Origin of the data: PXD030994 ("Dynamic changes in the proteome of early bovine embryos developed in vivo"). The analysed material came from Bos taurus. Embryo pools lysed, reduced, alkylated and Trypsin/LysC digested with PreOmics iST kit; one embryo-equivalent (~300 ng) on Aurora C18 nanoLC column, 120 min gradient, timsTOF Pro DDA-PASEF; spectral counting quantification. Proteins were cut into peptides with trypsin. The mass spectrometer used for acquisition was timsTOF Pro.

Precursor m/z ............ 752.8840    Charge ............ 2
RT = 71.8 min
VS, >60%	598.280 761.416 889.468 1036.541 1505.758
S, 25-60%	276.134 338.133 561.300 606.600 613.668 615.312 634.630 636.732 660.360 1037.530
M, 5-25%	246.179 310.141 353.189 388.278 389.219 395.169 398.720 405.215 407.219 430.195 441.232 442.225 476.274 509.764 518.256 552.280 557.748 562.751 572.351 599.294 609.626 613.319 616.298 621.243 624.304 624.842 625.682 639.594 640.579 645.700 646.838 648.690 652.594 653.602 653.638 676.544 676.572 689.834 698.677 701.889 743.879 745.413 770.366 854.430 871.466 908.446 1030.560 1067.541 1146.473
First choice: EPELFQTVSEGLR
Conf.: 0.90
Modifications: none
Calculated mass: 1503.7569 Da
Mass error: -2.3 ppm
Matched intensity: 30%
Protein's organism: Bos taurus
Precursor neutral mass: 1503.753 Da
Stretches of unproven order: E1-L4, T7-V8, S9-R13
Annotated peaks:
- 338.133: b3-H2O
- 389.219: LFQ internal
- 509.764: y9-H2O^2
- 561.300: y5
- 615.312: PELFQ internal
- 616.298: b5
- 743.879: precursor-H2O^2
- 761.416: y7
- 871.466: y8-H2O
- 889.468: y8
- 1036.541: y9